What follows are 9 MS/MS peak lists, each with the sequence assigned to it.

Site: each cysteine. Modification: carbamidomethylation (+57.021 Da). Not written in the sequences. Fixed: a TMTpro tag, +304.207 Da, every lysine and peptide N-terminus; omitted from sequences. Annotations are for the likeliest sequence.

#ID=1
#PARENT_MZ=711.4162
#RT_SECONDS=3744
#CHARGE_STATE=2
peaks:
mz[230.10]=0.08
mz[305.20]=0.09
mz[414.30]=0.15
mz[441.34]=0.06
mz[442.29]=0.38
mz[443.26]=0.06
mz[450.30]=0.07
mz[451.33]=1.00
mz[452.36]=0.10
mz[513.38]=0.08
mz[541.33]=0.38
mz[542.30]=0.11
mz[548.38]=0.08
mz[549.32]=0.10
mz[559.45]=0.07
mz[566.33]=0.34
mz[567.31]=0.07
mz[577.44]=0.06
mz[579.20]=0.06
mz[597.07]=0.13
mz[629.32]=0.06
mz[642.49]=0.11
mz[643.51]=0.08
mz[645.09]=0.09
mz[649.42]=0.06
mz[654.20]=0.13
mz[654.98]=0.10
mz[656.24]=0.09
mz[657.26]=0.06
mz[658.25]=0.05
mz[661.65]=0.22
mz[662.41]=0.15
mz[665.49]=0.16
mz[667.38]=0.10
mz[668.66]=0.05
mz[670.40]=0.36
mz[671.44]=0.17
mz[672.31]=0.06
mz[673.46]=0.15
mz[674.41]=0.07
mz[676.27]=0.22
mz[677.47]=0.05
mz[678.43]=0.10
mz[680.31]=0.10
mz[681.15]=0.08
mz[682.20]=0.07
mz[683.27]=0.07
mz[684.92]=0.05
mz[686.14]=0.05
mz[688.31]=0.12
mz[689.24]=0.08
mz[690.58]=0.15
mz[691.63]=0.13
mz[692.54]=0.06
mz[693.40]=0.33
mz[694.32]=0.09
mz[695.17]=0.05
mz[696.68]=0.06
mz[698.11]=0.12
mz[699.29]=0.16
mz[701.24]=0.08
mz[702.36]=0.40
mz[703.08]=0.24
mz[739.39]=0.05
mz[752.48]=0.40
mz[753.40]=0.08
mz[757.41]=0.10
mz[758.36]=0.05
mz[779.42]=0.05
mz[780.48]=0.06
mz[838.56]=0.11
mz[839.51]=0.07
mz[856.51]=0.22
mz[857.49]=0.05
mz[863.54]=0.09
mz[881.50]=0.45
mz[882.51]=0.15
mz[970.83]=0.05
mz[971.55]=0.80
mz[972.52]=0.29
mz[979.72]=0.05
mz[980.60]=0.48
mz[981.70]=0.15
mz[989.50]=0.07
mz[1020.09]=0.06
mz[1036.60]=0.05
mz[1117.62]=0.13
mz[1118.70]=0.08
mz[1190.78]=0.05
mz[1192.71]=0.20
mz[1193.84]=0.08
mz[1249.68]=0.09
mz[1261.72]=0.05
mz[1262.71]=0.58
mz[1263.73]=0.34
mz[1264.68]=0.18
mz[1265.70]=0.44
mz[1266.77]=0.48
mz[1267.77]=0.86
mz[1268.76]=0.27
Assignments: 414.30 a1 | 441.34 y5(2+) | 442.29 b1 | 443.26 b1 isotope | 451.33 y1 | 452.36 y1 isotope | 513.38 a2 | 541.33 b2 | 542.30 b2 isotope | 548.38 y2-H2O | 549.32 y2-NH3 | 566.33 y2 | 567.31 y2 isotope | 642.49 a3 | 665.49 y3 | 670.40 b3 | 671.44 b3 isotope | 702.36 precursor-H2O(2+) | 739.39 b4-H2O | 752.48 y4 | 753.40 y4 isotope | 757.41 b4 | 758.36 b4 isotope | 838.56 b5-H2O | 839.51 b5-H2O isotope | 856.51 b5 | 857.49 b5 isotope | 863.54 y5-H2O | 881.50 y5 | 882.51 y5 isotope | 971.55 b6 | 972.52 b6 isotope | 980.60 y6 | 981.70 y6 isotope
Top candidate: HVESVDK [0.99]

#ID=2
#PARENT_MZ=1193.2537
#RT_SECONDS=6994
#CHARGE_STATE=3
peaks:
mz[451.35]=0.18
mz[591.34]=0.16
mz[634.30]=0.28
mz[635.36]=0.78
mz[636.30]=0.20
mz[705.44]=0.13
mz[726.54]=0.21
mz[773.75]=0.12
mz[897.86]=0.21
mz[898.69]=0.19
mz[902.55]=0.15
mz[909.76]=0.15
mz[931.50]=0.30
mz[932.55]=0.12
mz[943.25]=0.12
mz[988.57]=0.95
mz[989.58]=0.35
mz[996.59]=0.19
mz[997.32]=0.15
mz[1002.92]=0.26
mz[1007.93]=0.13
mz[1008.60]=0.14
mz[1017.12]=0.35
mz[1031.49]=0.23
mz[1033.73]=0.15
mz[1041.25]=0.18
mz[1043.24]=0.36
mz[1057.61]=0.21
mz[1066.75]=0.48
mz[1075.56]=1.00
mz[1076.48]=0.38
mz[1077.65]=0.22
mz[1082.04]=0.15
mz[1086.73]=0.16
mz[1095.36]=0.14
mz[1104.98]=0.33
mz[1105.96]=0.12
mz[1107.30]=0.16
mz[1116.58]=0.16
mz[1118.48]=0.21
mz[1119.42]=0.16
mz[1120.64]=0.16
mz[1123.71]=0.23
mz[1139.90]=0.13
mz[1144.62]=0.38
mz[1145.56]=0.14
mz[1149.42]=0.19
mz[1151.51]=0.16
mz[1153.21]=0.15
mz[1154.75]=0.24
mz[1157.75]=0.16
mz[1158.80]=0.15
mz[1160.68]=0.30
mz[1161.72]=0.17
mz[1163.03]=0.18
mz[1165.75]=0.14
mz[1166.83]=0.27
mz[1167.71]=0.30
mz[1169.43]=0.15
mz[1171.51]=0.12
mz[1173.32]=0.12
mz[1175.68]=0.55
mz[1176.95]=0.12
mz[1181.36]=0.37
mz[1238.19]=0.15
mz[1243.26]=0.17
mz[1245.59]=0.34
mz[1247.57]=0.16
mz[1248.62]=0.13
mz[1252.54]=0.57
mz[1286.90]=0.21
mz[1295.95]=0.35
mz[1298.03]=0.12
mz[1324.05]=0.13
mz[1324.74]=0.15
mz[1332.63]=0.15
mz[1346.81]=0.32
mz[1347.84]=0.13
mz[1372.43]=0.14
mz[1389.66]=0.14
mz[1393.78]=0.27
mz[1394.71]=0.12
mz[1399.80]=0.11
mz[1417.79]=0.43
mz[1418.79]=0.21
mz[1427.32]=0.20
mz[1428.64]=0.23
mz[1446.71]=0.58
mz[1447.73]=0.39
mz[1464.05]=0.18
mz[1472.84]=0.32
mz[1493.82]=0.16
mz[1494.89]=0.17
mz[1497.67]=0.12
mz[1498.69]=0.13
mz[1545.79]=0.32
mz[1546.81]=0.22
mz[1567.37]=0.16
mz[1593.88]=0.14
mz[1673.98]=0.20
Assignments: 451.35 a2 | 634.30 y6 | 635.36 b4 | 636.30 b4 isotope | 705.44 y7 | 902.55 b7 | 931.50 y9 | 932.55 y9 isotope | 988.57 y10 | 989.58 y10 isotope | 1017.12 y21(2+) or b18(2+) | 1057.61 b19-H2O(2+) or y11-H2O | 1066.75 b19(2+) | 1075.56 y11 | 1076.48 y11 isotope | 1095.36 b20(2+) | 1116.58 y24(2+) | 1123.71 b21(2+) | 1245.59 y13 | 1252.54 b24(2+) | 1295.95 b25(2+) | 1332.63 y14 | 1346.81 b11 | 1347.84 b11 isotope | 1389.66 y15 | 1399.80 b12-H2O | 1417.79 b12 | 1418.79 b12 isotope | 1446.71 y16 | 1447.73 y16 isotope | 1545.79 y17 | 1546.81 y17 isotope | 1593.88 y34(2+) | 1673.98 b15
Top candidate: SSGVPGLESEVAGAQETEVGGSGISGPEAGMAEAR [0.99]

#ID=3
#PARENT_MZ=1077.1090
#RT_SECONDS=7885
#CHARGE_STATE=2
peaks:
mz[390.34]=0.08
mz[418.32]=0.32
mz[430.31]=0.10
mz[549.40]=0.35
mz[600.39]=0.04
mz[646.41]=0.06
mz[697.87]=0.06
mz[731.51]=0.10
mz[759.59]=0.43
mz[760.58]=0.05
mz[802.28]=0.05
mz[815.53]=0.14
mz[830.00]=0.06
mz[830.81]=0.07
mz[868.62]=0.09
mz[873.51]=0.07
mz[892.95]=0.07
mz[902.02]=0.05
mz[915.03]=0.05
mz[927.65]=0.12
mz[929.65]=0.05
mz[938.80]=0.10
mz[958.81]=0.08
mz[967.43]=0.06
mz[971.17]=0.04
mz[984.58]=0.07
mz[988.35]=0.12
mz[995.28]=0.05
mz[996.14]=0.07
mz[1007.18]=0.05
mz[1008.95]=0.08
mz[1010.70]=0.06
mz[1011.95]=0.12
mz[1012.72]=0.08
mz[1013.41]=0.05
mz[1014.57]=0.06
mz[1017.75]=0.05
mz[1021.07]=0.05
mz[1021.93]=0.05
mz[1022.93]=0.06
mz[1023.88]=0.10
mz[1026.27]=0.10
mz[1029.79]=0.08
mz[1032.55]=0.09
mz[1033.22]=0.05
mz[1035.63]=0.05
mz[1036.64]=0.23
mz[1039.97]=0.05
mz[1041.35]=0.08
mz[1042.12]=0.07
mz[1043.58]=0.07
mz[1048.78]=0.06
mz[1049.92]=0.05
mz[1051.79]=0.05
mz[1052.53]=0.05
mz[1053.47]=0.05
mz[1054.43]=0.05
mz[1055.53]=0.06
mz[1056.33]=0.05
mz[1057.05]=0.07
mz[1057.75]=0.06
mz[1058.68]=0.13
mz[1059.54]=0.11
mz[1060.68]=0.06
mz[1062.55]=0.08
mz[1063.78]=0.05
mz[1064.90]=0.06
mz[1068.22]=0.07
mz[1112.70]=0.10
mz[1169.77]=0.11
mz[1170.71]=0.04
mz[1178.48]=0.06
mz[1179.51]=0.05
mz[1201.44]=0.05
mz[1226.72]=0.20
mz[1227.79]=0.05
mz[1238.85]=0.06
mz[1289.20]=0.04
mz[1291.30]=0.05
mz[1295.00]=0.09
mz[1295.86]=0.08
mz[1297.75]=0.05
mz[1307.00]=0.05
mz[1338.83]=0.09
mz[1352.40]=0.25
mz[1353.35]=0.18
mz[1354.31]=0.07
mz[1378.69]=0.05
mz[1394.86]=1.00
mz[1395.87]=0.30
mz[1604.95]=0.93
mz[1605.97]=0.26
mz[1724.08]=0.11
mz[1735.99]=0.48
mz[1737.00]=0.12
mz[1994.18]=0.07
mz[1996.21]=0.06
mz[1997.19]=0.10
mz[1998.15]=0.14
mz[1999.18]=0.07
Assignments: 390.34 a1 | 418.32 b1 | 430.31 y4 | 549.40 b2 | 600.39 y6 | 646.41 b3 | 731.51 a4 | 759.59 b4 | 760.58 b4 isotope | 815.53 y8 | 868.62 y18(2+) | 927.65 b6 | 984.58 b7 | 1068.22 precursor-H2O(2+) | 1112.70 y11 | 1169.77 y12 | 1170.71 y12 isotope | 1226.72 y13 | 1227.79 y13 isotope | 1297.75 y14 | 1338.83 b11 | 1394.86 y15 | 1395.87 y15 isotope | 1604.95 y17 | 1605.97 y17 isotope | 1724.08 b15 | 1735.99 y18 | 1737.00 y18 isotope
Top candidate: IMPLPAGGPSISQGLPASR [0.99]

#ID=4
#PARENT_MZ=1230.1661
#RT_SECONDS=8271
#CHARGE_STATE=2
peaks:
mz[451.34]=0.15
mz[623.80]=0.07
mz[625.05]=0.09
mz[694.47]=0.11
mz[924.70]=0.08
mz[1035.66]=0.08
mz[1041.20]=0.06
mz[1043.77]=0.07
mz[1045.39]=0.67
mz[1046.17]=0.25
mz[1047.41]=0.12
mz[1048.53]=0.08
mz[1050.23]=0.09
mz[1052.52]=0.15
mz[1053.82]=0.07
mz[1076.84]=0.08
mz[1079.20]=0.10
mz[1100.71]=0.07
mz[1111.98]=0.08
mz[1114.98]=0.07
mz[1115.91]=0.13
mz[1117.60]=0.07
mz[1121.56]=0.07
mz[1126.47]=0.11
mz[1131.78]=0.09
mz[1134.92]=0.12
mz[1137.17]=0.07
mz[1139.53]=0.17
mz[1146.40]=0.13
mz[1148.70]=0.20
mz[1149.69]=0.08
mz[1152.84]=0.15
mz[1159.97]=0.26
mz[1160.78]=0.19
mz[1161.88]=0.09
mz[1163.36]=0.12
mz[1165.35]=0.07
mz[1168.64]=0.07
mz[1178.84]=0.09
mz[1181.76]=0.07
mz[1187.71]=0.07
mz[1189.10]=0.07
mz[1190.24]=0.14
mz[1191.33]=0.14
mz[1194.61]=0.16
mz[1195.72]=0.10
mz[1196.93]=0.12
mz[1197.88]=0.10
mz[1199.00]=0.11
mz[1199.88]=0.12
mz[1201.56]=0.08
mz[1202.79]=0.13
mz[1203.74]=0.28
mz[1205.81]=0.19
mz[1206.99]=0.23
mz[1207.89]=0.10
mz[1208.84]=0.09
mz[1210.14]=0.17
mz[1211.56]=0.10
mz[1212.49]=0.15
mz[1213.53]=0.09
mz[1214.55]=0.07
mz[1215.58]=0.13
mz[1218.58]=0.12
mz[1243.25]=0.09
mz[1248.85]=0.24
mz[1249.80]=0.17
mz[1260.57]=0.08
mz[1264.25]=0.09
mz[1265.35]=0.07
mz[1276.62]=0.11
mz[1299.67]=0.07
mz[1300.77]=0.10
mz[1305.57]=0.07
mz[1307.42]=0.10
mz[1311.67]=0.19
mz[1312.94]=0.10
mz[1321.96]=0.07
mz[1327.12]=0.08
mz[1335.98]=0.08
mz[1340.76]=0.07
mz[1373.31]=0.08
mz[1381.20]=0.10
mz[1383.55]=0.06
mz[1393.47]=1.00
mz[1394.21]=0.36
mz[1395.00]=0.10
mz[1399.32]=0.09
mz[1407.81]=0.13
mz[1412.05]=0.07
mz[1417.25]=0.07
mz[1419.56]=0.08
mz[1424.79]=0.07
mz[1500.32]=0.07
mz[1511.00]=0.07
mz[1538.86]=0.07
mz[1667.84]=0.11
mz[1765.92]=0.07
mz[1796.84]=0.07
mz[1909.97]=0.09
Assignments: 451.34 y1 | 694.47 b3 | 1035.66 y6 | 1052.52 b6 | 1121.56 b7-H2O | 1139.53 b7 | 1148.70 y7 | 1149.69 y7 isotope | 1168.64 a8 | 1311.67 b9 | 1407.81 y10 | 1424.79 b10 | 1538.86 b11 | 1667.84 b12 | 1765.92 y13 | 1796.84 b13 | 1909.97 b14
Top candidate: LFETQESGDLNEELVK [0.90]

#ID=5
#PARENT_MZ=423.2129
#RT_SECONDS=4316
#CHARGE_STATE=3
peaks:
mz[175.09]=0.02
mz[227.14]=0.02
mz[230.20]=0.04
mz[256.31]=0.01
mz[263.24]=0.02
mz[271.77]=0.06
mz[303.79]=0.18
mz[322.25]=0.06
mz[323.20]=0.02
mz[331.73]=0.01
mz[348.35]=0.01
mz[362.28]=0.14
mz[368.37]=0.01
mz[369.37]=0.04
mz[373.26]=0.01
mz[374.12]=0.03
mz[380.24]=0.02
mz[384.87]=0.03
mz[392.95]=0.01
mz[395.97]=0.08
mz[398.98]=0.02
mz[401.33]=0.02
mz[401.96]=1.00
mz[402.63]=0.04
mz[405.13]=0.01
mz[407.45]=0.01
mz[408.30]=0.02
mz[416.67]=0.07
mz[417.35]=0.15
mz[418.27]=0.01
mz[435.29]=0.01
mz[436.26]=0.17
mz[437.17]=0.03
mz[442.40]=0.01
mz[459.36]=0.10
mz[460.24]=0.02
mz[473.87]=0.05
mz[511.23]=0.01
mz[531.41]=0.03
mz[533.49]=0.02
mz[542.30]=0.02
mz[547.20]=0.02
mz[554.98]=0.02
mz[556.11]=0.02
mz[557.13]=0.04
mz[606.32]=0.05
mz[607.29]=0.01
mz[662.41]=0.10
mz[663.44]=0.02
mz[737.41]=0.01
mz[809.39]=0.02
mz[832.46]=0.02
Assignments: 230.20 y3(2+) | 303.79 y4(2+) | 322.25 y2 | 416.67 y6(2+) | 436.26 b1 | 437.17 b1 isotope | 459.36 y3 | 460.24 y3 isotope | 473.87 b5(2+) | 606.32 y4 | 607.29 y4 isotope | 662.41 b3 | 663.44 b3 isotope
Top candidate: MPEM(ox)HFR [0.99]

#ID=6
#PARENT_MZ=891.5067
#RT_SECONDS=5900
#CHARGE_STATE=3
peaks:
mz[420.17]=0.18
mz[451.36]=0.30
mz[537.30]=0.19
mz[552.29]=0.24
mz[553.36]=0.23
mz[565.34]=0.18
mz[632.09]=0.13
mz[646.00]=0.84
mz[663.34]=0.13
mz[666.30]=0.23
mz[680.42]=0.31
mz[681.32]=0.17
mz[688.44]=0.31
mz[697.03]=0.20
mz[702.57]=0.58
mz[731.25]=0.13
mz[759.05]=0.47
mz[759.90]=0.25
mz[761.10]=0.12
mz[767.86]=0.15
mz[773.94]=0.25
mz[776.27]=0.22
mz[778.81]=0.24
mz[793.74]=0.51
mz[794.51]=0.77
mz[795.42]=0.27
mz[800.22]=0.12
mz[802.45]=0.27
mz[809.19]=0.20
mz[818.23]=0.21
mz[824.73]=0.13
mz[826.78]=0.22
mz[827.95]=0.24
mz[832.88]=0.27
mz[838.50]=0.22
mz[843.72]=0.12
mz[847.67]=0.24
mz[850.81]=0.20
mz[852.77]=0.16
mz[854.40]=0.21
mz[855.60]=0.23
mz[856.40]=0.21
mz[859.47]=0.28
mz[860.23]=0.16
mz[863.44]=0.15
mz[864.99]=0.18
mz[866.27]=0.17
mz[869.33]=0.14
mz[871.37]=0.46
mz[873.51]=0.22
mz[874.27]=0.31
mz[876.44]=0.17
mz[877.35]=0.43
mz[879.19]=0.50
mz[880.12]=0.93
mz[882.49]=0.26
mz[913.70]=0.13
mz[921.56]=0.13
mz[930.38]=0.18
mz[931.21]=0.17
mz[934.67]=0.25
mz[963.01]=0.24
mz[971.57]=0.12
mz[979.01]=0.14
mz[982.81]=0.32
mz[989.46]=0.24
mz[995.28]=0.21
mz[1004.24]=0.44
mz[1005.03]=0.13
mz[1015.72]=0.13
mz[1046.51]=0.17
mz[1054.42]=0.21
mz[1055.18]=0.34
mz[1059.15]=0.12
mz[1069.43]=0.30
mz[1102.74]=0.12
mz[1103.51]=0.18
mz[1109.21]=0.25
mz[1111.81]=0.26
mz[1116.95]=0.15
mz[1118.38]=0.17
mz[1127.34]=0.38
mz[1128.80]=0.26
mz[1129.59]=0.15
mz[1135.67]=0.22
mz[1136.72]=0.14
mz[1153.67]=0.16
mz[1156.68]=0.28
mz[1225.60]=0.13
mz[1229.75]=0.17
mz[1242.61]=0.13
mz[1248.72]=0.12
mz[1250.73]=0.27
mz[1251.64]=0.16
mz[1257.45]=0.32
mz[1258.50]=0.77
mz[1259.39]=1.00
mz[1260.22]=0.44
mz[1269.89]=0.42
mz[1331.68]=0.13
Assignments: 420.17 b1 | 451.36 y1 | 565.34 y2 | 646.00 b6(2+) | 666.30 y3 | 702.57 b7(2+) | 759.05 b8(2+) | 794.51 y4 | 795.42 y4 isotope | 802.45 b9(2+) | 882.49 y13(2+) | 982.81 y6 | 1004.24 b13(2+) | 1069.43 y7 | 1111.81 b15(2+) | 1127.34 y15(2+) | 1153.67 b5 | 1156.68 y8 | 1269.89 y9
Top candidate: DKGPFHILSSTSQTNK [0.99]

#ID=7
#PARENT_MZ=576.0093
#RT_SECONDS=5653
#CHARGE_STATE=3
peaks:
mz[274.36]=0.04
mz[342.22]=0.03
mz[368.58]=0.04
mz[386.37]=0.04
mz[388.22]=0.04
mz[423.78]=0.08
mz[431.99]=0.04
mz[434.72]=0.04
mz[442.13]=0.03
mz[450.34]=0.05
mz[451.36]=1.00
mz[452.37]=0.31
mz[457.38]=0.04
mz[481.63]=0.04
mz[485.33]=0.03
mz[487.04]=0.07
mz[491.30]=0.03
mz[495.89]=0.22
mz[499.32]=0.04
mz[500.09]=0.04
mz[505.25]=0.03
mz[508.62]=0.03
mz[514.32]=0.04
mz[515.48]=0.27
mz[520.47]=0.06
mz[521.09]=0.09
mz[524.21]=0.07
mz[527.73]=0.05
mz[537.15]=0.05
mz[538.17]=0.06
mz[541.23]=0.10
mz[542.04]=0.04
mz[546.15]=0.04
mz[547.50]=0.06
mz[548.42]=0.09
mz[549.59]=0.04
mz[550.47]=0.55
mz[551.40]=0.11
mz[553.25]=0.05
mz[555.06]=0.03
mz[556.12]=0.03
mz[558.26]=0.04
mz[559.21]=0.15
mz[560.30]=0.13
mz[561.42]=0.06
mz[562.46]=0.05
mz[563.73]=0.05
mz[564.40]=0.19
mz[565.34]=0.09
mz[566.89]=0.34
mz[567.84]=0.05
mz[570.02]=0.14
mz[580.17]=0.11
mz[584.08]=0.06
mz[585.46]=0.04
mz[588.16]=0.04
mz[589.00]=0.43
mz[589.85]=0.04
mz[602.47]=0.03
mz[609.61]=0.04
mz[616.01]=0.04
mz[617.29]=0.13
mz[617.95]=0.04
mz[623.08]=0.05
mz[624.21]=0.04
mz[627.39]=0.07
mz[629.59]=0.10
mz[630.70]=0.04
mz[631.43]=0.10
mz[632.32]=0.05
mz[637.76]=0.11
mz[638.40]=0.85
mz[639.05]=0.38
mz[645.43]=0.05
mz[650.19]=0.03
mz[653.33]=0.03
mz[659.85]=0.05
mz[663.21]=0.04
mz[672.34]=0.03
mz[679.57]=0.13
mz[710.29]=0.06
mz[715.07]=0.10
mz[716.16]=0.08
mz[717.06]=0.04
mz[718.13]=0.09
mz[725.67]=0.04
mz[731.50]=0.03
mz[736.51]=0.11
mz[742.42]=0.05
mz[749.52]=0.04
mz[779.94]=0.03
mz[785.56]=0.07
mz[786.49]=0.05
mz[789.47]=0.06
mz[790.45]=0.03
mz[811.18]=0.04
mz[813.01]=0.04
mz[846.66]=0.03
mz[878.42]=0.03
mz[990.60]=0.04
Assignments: 451.36 y1 | 495.89 b8(2+) or y8-H2O(2+) | 515.48 b9-H2O(2+) | 548.42 y9(2+) | 550.47 y2 | 551.40 y2 isotope | 570.02 precursor-H2O(3+) | 589.00 b10(2+) | 629.59 b11-H2O(2+) | 631.43 b3 | 632.32 b3 isotope | 638.40 b11(2+) | 679.57 y3 | 736.51 y4 | 789.47 b5 | 790.45 b5 isotope
Top candidate: NVLSAGGSGEVK [0.99]

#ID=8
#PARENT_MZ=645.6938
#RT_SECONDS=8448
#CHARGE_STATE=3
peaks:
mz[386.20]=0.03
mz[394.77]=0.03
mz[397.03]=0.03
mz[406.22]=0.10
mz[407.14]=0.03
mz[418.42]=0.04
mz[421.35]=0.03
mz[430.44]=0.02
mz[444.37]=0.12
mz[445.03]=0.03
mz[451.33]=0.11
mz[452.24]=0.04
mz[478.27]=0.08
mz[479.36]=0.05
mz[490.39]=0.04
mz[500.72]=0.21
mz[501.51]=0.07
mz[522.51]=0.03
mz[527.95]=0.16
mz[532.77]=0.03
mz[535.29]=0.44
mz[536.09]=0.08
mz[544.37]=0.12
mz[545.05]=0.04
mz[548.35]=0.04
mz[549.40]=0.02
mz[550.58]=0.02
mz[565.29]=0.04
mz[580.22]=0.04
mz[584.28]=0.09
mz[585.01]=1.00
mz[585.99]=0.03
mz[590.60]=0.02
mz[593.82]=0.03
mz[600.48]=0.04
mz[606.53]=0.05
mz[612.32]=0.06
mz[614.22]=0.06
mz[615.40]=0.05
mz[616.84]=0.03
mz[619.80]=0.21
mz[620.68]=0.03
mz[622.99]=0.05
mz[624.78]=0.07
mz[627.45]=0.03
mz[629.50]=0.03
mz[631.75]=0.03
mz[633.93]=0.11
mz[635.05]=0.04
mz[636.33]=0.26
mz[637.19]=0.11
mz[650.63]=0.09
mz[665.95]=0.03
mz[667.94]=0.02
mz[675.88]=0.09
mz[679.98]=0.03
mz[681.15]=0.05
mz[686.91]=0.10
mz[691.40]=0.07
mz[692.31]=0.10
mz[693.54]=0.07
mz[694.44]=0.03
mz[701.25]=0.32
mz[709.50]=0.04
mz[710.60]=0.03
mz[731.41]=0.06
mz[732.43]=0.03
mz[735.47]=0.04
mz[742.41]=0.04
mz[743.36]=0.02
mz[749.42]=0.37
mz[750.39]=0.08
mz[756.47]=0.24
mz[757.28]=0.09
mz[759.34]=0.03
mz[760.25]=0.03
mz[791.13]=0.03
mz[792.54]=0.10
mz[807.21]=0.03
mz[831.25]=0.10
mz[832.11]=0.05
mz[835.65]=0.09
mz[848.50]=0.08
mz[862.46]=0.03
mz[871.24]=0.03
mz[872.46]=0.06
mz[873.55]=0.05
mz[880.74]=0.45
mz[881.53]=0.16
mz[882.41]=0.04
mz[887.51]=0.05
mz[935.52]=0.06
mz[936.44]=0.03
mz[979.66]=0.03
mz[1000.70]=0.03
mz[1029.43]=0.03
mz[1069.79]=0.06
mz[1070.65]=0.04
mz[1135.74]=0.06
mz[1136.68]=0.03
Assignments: 406.22 y3 | 407.14 y3 isotope | 500.72 b7(2+) | 535.29 y4 | 544.37 b8(2+) | 585.01 b9-H2O(2+) | 636.33 y5 | 637.19 y5 isotope | 650.63 b10(2+) | 691.40 b4 | 701.25 b11(2+) | 749.42 y6 | 750.39 y6 isotope | 756.47 b12-H2O(2+) | 848.50 y7 | 880.74 b14(2+) | 887.51 b6 | 935.52 y8 | 936.44 y8 isotope | 1000.70 b7
Top candidate: ESVAPVLSVLTECAR [0.99]

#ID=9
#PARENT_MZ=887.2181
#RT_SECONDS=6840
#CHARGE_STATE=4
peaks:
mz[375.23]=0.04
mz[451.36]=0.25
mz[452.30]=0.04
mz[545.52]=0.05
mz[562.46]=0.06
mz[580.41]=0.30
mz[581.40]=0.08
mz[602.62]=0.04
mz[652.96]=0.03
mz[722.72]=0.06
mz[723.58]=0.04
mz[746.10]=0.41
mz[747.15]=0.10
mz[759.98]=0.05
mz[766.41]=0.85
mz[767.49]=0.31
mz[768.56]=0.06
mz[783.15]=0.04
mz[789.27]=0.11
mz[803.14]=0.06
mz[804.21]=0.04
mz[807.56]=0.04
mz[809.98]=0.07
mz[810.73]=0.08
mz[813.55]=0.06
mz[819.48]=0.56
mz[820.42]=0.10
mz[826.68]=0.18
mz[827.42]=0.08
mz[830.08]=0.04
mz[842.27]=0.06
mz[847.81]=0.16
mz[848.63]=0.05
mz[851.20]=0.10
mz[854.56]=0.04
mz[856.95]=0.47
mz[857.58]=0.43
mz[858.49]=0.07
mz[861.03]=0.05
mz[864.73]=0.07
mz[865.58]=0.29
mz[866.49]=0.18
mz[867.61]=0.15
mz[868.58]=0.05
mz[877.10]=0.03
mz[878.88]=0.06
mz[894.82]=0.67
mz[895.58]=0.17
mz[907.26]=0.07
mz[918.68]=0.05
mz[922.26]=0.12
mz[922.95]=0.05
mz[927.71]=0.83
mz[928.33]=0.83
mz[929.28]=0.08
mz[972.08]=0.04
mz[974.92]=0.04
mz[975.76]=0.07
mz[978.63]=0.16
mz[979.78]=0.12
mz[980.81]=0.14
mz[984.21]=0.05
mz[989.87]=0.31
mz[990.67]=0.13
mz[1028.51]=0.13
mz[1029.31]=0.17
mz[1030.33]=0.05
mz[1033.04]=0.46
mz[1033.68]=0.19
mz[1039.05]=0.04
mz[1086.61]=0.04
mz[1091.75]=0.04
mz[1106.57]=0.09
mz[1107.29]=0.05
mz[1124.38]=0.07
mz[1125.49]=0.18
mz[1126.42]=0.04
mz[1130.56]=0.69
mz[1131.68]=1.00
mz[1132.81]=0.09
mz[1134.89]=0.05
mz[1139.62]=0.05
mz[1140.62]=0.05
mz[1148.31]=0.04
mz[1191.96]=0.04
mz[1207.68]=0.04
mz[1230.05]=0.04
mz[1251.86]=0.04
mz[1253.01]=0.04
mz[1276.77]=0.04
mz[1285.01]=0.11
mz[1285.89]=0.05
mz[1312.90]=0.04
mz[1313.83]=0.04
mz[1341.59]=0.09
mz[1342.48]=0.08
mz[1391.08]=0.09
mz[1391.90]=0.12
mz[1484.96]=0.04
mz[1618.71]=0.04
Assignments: 451.36 y1 | 452.30 y1 isotope | 562.46 y2-H2O | 580.41 y2 | 581.40 y2 isotope | 652.96 b8(2+) | 746.10 b10(2+) | 766.41 y3 | 767.49 y3 isotope | 803.14 b11(2+) | 813.55 b4-H2O | 819.48 b15(3+) or y15(3+) | 856.95 b16(3+) | 865.58 y4 | 866.49 y4 isotope | 894.82 b17(3+) | 927.71 b18(3+) | 978.63 y5 | 979.78 y5 isotope | 989.87 b19(3+) | 1028.51 y11(2+) | 1091.75 y6 | 1148.31 b14(2+) | 1251.86 y7 | 1285.01 b16(2+) or y16-H2O(2+) | 1341.59 b17(2+) | 1391.08 b18(2+)
Top candidate: CRPLEENTADNEKECIIVWEK [0.99]

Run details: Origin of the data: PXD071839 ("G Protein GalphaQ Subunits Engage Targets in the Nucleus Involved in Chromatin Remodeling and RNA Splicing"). Derived from Homo sapiens. The sample: strain: HEK293A; material: cells; extract: streptavidin pulldown of biotinylated proteins; multiplexed conditions: Galphaq(Q209L)-TurboID, Galphaq(wild type)-TurboID, TurboID-CaaX control. Digestion was done with trypsin. Acquisition: CID on Orbitrap Fusion. Fragment masses are of low resolution, good to about 0.5 m/z.